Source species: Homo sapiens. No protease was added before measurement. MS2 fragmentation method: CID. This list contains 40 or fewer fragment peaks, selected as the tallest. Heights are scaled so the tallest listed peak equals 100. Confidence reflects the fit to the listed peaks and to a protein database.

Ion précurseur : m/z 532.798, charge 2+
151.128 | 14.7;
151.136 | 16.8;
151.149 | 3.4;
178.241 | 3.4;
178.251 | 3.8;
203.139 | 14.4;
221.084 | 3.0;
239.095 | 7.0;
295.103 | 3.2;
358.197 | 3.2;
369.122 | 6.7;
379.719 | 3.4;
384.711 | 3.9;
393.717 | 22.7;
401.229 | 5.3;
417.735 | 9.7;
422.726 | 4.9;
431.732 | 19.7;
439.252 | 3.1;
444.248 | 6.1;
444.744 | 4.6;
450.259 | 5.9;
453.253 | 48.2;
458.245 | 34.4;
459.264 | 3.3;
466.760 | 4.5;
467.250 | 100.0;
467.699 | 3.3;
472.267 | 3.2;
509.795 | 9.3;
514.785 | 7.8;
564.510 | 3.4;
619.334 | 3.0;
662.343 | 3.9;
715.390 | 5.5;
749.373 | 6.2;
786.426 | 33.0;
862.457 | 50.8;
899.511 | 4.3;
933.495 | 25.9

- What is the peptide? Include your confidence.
  FPRFGGSLAL
Match probability: 99%
Also possible: none in contention

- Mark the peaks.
  * 203.139 = y2
* 401.229 = b3
* 422.726 = b8-H2O++
* 431.732 = b8++
* 450.259 = y9-H2O++
* 458.245 = b9-H2O++
* 459.264 = y9++
* 467.250 = b9++
* 662.343 = b6
* 749.373 = b7
* 862.457 = b8
* 899.511 = y9-H2O
* 933.495 = b9

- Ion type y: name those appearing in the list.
  y2 and y9.